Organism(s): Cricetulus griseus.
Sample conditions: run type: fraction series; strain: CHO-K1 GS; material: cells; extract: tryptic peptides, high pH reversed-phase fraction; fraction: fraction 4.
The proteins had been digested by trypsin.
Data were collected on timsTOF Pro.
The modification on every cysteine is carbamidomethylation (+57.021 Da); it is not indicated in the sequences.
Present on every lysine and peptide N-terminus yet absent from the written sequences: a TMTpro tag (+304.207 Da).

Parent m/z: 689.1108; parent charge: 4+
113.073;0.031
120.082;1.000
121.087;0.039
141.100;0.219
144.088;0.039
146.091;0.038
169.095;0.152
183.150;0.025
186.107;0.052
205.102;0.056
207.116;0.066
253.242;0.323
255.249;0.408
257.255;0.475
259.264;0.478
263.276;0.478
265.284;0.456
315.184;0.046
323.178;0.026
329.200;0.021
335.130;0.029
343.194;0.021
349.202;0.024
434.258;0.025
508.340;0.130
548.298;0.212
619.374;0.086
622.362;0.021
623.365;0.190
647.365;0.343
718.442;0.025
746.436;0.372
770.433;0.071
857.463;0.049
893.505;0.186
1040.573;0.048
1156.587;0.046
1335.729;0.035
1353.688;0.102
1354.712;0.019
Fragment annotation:
- 120.082: F immonium
- 121.087: F immonium iso1
- 141.100: int(PA-CO)
- 169.095: int(PA)
- 434.258: b1
- 508.340: y2
- 548.298: b2
- 619.374: a3
- 623.365: y3
- 647.365: b3
- 718.442: a4
- 746.436: b4
- 770.433: y4
- 857.463: y5
- 893.505: b5
- 1040.573: b6
- 1156.587: y8
- 1353.688: b9
Top candidate: ENVVFFQQGMLPAMSFDGK 0.99
Formula: C113[13C]14H195N25[15N]4O34S2; Monoisotopic mass: 2752.4214 Da; Mass error: -2.6 ppm; Cleavages seen: 12 of 18; Protein match: UDP-N-acetylhexosamine pyrophosphorylase (Uap1, A0A9J7G2E2); Protein positions: 234-252; Measured neutral mass: 2752.414 Da